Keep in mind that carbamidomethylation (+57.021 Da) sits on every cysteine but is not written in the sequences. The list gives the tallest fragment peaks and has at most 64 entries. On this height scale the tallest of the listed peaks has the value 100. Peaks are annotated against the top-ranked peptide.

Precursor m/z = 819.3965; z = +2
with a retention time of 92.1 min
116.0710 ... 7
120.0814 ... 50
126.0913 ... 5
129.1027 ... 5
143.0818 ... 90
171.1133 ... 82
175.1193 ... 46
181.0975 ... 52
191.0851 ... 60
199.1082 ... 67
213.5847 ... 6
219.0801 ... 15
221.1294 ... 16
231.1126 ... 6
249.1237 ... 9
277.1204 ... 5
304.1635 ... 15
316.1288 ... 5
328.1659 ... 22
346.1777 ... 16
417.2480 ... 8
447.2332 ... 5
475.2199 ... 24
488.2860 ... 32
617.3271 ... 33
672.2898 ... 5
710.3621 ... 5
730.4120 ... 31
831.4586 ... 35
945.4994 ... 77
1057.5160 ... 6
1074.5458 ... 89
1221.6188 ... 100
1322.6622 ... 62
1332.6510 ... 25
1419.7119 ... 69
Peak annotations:
| m/z | ion |
|---|---|
| 175.1193 | y1 +R |
| 304.1635 | y2 +E |
| 417.2480 | y3 +L |
| 488.2860 | y4 +A |
| 617.3271 | y5 +E |
| 730.4120 | y6 +L |
| 831.4586 | y7 +T |
| 945.4994 | y8 +N |
| 1074.5458 | y9 +E |
| 1221.6188 | y10 +F |
| 1322.6622 | y11 +T |
| 1419.7119 | y12 +P |
| 710.3621 | y12++ |
| 219.0801 | b2 +SM |
| 1057.5160 | y9-NH3 |
| 191.0851 | a2 |
| 171.1133 | PT-CO internal |
| 181.0975 | PT-H2O internal |
| 199.1082 | PT internal |
| 221.1294 | TF-CO internal |
| 231.1126 | TF-H2O internal |
| 249.1237 | TF internal |
| 277.1204 | FE internal |
| 328.1659 | PTF-H2O internal |
| 346.1777 | PTF internal |
| 475.2199 | PTFE internal |
| 120.0814 | immonium F |
Interpretation: SMPTFENTLEALER [likely]; alternatively SMPTFENTIEALER [unlikely]
These differ only by I and L, which have the same mass.
Observed mass: 1636.778 Da

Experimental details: The sample was taken from Microbacterium sp. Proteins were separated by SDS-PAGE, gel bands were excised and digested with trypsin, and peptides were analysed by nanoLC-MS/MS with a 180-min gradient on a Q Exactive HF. The sample: strain: HG3. Proteins were proteolysed with trypsin. Measured on Q Exactive HF.